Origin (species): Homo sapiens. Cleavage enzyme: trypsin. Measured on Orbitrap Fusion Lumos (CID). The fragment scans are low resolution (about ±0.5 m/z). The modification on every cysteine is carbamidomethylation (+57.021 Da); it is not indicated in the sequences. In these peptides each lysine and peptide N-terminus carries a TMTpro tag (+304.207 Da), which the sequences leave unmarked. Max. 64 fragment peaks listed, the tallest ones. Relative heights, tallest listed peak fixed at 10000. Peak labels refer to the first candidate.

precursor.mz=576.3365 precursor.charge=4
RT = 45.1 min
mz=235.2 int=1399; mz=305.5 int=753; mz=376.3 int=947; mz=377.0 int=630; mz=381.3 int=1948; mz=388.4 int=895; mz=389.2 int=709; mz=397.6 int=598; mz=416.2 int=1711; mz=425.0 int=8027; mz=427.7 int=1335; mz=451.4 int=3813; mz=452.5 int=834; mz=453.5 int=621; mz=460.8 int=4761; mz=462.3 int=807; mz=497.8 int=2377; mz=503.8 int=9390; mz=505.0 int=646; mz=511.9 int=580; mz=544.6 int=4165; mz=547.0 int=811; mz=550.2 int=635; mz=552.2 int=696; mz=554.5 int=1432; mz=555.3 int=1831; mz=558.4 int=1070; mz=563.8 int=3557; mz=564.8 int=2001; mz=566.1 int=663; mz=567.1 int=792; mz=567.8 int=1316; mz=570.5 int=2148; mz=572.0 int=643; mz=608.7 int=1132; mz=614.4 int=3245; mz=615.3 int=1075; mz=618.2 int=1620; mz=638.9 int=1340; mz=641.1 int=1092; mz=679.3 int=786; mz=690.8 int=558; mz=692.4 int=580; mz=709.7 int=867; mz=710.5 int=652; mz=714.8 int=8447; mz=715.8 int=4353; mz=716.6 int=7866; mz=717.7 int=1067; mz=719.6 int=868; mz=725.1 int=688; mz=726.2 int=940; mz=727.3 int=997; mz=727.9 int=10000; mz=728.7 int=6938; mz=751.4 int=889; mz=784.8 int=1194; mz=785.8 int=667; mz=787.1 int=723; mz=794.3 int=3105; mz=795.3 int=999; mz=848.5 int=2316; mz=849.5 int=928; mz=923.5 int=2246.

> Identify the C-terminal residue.
Lysine (K)

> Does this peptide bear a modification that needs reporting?
None to report.

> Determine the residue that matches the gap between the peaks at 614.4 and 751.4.
Between the peaks lies a gap of 137.0, matching histidine (H), for which the residue mass is 137.1.

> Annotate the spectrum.
y1 +K = 451.4, y2 +Y = 614.4, y3 +H = 751.4, y3^2+ = 376.3, y4 +P = 848.5, y4^2+ = 425.0, y5^2+ +K = 641.1, y6^3+ +V = 460.8, y7^3+ +E = 503.8, b4 = 679.3, b5 +D = 794.3, b6 +E = 923.5, b6^2+ = 462.3, b7^2+ +V = 511.9, b8^2+ +K = 727.9, b10^3+ +PH = 563.8, y1 M+1 = 452.5, y2 M+1 = 615.3, b5 M+1 = 795.3, y4 M+1 = 849.5

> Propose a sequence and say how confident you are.
1) SISSDEVKPHYK, secure, 99%

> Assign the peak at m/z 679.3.
m/z 679.3 represents b4, namely the first 4 residues (SISS), charge 1+.

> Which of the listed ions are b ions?
b4, b5, b6, b7, b8 and b10.